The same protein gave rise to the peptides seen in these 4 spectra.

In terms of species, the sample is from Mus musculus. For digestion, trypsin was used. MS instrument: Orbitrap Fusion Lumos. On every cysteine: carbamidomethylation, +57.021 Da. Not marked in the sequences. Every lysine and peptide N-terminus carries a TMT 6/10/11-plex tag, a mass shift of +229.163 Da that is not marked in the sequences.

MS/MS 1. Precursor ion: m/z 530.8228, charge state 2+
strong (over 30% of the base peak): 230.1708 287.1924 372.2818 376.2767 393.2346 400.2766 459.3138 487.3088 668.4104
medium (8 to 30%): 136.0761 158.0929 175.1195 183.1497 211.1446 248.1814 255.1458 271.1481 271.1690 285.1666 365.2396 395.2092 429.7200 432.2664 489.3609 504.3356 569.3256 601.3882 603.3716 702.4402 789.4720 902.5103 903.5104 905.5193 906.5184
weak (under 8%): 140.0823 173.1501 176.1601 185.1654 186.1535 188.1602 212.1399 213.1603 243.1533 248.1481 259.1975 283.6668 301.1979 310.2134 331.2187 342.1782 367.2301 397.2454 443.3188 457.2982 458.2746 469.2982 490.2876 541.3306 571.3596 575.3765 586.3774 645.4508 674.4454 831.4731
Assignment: YPIVSPR
Estimated confidence: confident
What each peak is: y(1) = 175.1195 | y(4) = 458.2746 | y(5) = 571.3596 | y(6) = 668.4104 | b(1) = 393.2346 | b(2) = 490.2876 | b(3) = 603.3716 | b(4) = 702.4402 | b(5) = 789.4720 | y(1)-17 = 158.0929 | y(2)-17 = 255.1458 | y(3)-17 = 342.1782 | a(1) = 365.2396 | a(3) = 575.3765 | a(4) = 674.4454 | PIV internal = 310.2134 | PIVS internal = 397.2454 | imm(Y) = 136.0761 | cleaved tag = 230.1708

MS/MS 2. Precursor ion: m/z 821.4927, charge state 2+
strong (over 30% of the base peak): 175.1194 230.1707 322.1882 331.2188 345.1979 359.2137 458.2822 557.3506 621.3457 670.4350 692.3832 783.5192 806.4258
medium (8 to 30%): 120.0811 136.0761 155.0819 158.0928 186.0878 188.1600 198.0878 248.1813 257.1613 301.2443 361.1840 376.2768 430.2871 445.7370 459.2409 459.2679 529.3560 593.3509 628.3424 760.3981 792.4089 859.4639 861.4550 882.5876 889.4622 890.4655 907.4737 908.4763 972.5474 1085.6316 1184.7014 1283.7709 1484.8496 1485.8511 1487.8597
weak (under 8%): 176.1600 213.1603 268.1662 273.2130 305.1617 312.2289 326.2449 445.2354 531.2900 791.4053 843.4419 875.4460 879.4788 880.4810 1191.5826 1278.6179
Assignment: EVVLLVATEGQVR
Estimated confidence: confident
What each peak is: y(1) = 175.1194 | y(4) = 459.2679 | y(7) = 760.3981 | y(8) = 859.4639 | y(9) = 972.5474 | y(10) = 1085.6316 | y(11) = 1184.7014 | y(12) = 1283.7709 | b(1) = 359.2137 | b(2) = 458.2822 | b(3) = 557.3506 | b(4) = 670.4350 | b(5) = 783.5192 | b(6) = 882.5876 | y(1)-17 = 158.0928 | y(2)-17 = 257.1613 | a(1) = 331.2188 | a(2) = 430.2871 | a(3) = 529.3560 | GQ internal = 186.0878 | VL internal = 213.1603 | VVL internal = 312.2289 | VLL internal = 326.2449 | cleaved tag = 230.1707
Another precursor seems to contribute: DLYANTVLSGGTTM(ox)YPGIADR [z=3] - y(3) = 361.1840 | y(5) = 531.2900 | b(3) = 621.3457 | y(6) = 628.3424 | b(4) = 692.3832 | y(7) = 791.4053 | b(5) = 806.4258 | b(6) = 907.4737

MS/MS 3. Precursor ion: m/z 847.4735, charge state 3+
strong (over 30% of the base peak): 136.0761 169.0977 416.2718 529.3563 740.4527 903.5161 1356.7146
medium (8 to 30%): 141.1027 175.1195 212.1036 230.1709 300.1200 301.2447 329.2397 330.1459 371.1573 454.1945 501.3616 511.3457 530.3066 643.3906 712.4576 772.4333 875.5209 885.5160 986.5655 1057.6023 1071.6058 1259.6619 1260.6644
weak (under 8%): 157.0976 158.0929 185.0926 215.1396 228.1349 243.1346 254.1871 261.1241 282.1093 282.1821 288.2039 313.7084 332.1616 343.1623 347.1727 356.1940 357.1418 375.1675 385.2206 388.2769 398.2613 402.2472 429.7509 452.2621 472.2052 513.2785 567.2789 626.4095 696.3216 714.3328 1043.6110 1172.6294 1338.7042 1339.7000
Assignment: VSLPNYPAIPSDATLEIQNLR
Estimated confidence: confident
What each peak is: y(1) = 175.1195 | y(2) = 288.2039 | y(3) = 402.2472 | y(4) = 530.3066 | y(5) = 643.3906 | y(6) = 772.4333 | y(7) = 885.5160 | y(8) = 986.5655 | y(9) = 1057.6023 | y(10) = 1172.6294 | y(11) = 1259.6619 | y(12) = 1356.7146 | b(1) = 329.2397 | b(2) = 416.2718 | b(3) = 529.3563 | b(4) = 626.4095 | b(5) = 740.4527 | b(6) = 903.5161 | b(8) = 1071.6058 | y(1)-17 = 158.0929 | y(3)-17 = 385.2206 | y(4)-17 = 513.2785 | y(12)-18 = 1338.7042 | y(12)-17 = 1339.7000 | b(2)-18 = 398.2613 | b(3)-18 = 511.3457 | a(1) = 301.2447 | a(2) = 388.2769 | a(3) = 501.3616 | a(5) = 712.4576 | a(6) = 875.5209 | a(8) = 1043.6110 | PA-28 internal = 141.1027 | PS-28 internal = 157.0976 | PA internal = 169.0977 | PS internal = 185.0926 | PN internal = 212.1036 | TL internal = 215.1396 | NL internal = 228.1349 | LE internal = 243.1346 | YP internal = 261.1241 | PSD-18 internal = 282.1093 | PAI internal = 282.1821 | PSD internal = 300.1200 | YPA internal = 332.1616 | IQN internal = 356.1940 | PSDA internal = 371.1573 | PNY internal = 375.1675 | PSDAT internal = 472.2052 | imm(Y) = 136.0761 | cleaved tag = 230.1709 | y(11) M+1 = 1260.6644

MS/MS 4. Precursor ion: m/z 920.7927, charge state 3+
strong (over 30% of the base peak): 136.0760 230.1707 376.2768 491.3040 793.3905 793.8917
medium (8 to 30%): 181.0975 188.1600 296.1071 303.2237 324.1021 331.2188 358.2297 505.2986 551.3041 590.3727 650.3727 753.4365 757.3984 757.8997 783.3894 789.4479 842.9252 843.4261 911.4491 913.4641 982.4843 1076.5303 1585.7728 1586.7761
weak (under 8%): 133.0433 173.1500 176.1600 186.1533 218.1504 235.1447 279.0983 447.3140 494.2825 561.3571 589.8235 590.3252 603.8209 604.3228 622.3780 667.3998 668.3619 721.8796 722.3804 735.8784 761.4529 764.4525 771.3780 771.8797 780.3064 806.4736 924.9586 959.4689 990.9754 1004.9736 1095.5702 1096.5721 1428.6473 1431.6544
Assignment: TYGVRPSSETYDVYCYVDK
Estimated confidence: confident
What each peak is: y(1) = 376.2768 | y(2) = 491.3040 | y(3) = 590.3727 | y(4) = 753.4365 | y(5) = 913.4641 | y(6) = 1076.5303 | b(1) = 331.2188 | b(2) = 494.2825 | b(3) = 551.3041 | b(4) = 650.3727 | b(5) = 806.4736 | b(9)(2+) = 603.8209 | b(11)(2+) = 735.8784 | b(12) = 1585.7728 | b(12)(2+) = 793.3905 | b(13)(2+) = 842.9252 | b(5)-17 = 789.4479 | a(1) = 303.2237 | a(4) = 622.3780 | YD internal = 279.0983 | YC-28 internal = 296.1071 | YC internal = 324.1021 | imm(C(cam)) = 133.0433 | imm(Y) = 136.0760 | cleaved tag = 230.1707 | b(9)(2+) M+1 = 604.3228 | b(12)(2+) M+1 = 793.8917 | b(13)(2+) M+1 = 843.4261 | b(12) M+1 = 1586.7761
Another precursor seems to contribute: QFYDQALQQAVM(ox)DDDANNAK [z=3] - y(2) = 447.3140 | b(2) = 505.2986 | y(3) = 561.3571 | b(3) = 668.3619 | b(4) = 783.3894 | b(5) = 911.4491 | b(6) = 982.4843 | b(7) = 1095.5702

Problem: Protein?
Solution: Aggrecan core protein (Acan, Q61282).